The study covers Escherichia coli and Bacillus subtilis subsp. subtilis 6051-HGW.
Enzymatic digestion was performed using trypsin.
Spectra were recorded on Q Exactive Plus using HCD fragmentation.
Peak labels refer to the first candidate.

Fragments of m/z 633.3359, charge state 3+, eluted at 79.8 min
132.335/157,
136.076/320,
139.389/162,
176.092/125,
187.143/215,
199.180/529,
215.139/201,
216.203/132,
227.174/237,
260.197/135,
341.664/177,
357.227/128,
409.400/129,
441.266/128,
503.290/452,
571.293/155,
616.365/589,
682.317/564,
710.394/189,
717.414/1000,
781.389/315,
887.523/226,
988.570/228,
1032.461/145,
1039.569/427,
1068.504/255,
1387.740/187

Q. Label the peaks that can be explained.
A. 260.197: y2+, 503.290: y4+, 616.365: y5+, 717.414: y6+, 887.523: y8+, 988.570: y9+, 682.317: b5+, 341.664: b5++, 781.389: b6+, 1068.504: b9+, 187.143: IT-CO internal, 215.139: IT internal, 136.076: immonium Y

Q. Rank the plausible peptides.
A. KDFYQVETGITLNEIK
ID confidence: 99%
Also possible: n/a

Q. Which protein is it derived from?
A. 2-isopropylmalate synthase (leuA, P94565, Bacillus subtilis), residues 251 to 266.

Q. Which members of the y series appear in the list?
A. y2, y4, y5, y6, y8 and y9.